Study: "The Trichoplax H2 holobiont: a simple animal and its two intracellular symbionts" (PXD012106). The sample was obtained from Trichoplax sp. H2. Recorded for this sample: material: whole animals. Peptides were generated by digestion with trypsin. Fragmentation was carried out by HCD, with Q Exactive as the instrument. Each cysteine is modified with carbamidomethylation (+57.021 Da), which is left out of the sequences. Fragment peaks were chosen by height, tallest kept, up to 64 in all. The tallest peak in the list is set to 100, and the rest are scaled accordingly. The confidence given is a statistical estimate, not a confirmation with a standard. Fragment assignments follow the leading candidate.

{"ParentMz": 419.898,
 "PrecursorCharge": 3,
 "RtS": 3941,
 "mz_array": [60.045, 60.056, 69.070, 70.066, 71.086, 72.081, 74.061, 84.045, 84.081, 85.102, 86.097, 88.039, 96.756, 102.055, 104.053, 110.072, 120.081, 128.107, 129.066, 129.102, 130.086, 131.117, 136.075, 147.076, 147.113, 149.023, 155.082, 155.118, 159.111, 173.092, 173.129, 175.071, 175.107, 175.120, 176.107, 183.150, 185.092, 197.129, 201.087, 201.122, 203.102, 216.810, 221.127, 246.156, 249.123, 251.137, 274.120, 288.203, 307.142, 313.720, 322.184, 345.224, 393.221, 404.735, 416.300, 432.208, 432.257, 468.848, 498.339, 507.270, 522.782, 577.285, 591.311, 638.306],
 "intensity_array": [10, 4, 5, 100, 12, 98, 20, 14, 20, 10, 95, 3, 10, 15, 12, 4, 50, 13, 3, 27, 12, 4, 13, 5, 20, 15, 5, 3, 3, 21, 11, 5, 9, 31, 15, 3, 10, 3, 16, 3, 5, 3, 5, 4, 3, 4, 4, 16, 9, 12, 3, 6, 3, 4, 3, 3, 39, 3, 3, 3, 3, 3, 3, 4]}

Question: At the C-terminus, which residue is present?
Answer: R, that is, arginine.

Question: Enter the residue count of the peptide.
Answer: Residue count: 12.

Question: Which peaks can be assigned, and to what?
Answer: 175.120 [y1], 246.156 [y2], 345.224 [y3], 432.257 [y4], 173.092 [b3(2+)], 432.208 [b4], 404.735 [y8-H2O(2+)], 74.061 [a1], 173.129 [internal SI-CO], 185.092 [internal SP], 201.122 [internal SI], 60.045 [imm(S)], 70.066 [imm(P)], 72.081 [imm(V)], 84.081 [imm(K-NH3)], 86.097 [imm(L/I)], 88.039 [imm(D)]

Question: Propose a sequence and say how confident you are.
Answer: TKDSPPSISVAR 0.95

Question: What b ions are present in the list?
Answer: b3 and b4.

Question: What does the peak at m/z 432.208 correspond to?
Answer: It is b4 at m/z 432.208: the first 4 residues (TKDS), charge 1+.